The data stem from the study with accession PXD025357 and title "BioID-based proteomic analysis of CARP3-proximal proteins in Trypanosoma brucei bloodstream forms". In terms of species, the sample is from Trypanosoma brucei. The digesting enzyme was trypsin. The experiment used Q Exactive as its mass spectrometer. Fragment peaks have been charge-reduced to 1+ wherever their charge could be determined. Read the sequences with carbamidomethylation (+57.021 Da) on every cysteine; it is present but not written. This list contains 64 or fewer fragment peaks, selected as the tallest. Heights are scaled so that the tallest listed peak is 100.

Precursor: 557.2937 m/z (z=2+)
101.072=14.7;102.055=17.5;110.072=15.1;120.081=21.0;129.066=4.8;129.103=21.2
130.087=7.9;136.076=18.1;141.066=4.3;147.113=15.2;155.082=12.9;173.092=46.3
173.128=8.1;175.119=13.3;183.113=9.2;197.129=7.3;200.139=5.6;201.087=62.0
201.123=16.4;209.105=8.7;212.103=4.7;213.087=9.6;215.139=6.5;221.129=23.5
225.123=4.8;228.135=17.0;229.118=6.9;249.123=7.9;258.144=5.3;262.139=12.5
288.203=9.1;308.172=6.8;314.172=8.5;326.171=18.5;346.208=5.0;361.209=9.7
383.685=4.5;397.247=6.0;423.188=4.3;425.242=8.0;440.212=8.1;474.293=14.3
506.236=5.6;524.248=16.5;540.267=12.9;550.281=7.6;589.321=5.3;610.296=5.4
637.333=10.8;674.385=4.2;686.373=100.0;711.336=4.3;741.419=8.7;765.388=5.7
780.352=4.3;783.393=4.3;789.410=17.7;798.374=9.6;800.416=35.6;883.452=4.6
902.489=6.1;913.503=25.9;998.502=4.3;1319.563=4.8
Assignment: AELNPDLVDK - secure
Molecular formula: C48H80N12O18
Monoisotopic mass: 1112.5714 Da
Precursor mass error: +1.3 ppm
Backbone bonds with an ion: 8 of 9
Neutral mass: 1112.573 Da
Order not fixed by the main ion series: A1-E2
What each peak is:
101.072=14.7 "unassigned";102.055=17.5 "imm E";110.072=15.1 "unassigned";120.081=21.0 "unassigned";129.066=4.8 "unassigned";129.103=21.2 "y1-H2O"
130.087=7.9 "y1-NH3";136.076=18.1 "unassigned";141.066=4.3 "unassigned";147.113=15.2 "y1";155.082=12.9 "unassigned";173.092=46.3 "a2"
173.128=8.1 "unassigned";175.119=13.3 "unassigned";183.113=9.2 "unassigned";197.129=7.3 "unassigned";200.139=5.6 "LN-CO internal";201.087=62.0 "b2"
201.123=16.4 "DL-CO internal";209.105=8.7 "unassigned";212.103=4.7 "NP internal";213.087=9.6 "PD internal";215.139=6.5 "unassigned";221.129=23.5 "unassigned"
225.123=4.8 "unassigned";228.135=17.0 "LN internal";229.118=6.9 "DL internal";249.123=7.9 "unassigned";258.144=5.3 "unassigned";262.139=12.5 "y2"
288.203=9.1 "unassigned";308.172=6.8 "unassigned";314.172=8.5 "b3";326.171=18.5 "PDL internal";346.208=5.0 "unassigned";361.209=9.7 "y3"
383.685=4.5 "unassigned";397.247=6.0 "unassigned";423.188=4.3 "unassigned";425.242=8.0 "PDLV internal";440.212=8.1 "LNPD internal";474.293=14.3 "y4"
506.236=5.6 "unassigned";524.248=16.5 "unassigned";540.267=12.9 "PDLVD internal";550.281=7.6 "unassigned";589.321=5.3 "y5";610.296=5.4 "unassigned"
637.333=10.8 "unassigned";674.385=4.2 "unassigned";686.373=100.0 "y6";711.336=4.3 "unassigned";741.419=8.7 "unassigned";765.388=5.7 "unassigned"
780.352=4.3 "unassigned";783.393=4.3 "y7-NH3";789.410=17.7 "unassigned";798.374=9.6 "unassigned";800.416=35.6 "y7";883.452=4.6 "unassigned"
902.489=6.1 "unassigned";913.503=25.9 "y8";998.502=4.3 "unassigned";1319.563=4.8 "unassigned"